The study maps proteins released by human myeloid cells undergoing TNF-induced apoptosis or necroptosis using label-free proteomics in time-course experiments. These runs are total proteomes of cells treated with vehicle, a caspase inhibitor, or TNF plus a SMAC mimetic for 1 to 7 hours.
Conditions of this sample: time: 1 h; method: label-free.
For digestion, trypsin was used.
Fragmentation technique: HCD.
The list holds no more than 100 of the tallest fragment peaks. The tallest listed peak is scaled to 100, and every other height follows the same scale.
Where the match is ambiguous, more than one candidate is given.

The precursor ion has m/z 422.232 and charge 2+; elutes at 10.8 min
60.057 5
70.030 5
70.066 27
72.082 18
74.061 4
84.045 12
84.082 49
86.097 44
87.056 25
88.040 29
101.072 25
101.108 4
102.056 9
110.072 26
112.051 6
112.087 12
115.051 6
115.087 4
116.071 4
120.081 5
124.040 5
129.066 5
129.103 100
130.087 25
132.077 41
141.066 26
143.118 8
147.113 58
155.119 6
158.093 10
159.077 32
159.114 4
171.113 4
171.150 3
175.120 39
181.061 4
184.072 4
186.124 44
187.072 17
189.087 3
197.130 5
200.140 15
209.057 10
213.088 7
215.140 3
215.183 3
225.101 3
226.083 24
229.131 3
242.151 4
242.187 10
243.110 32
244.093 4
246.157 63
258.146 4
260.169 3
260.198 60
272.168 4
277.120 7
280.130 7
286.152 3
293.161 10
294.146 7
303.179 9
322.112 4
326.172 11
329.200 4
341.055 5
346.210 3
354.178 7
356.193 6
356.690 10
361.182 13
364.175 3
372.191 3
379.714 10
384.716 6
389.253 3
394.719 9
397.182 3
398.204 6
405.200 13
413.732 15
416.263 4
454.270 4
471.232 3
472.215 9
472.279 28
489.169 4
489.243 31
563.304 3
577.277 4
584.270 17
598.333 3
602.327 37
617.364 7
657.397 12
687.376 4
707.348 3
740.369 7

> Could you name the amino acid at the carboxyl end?
Lysine (K).

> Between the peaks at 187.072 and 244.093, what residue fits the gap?
Peak-to-peak difference 57.021; matches glycine (G), residue mass 57.021.

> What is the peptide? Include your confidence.
1) GEGKPDLK | strong

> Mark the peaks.
129.103: y1-H2O, 260.198: y2, 147.113: y1, 84.082: imm(K-NH3), 86.097: imm(L/I), 159.077: a2, 88.040: imm(D), 472.279: y4, 70.066: imm(P), 130.087: y1-NH3, 226.083: b3-H2O, 187.072: b2, 584.270: b6, 657.397: y6, 84.045: imm(E-H2O), 326.172: internal-PDL, 242.187: y2-H2O, 102.056: imm(E), 354.178: b4-H2O, 384.716: y7-H2O++, 398.204: internal-GKPD, 454.270: y4-H2O, 329.200: y6++, 101.108: imm(K), 244.093: b3, 372.191: b4

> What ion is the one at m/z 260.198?
What appears at m/z 260.198 is y2, namely the last 2 residues (LK), charge 1+.

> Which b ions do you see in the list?
b2, b3, b4 and b6.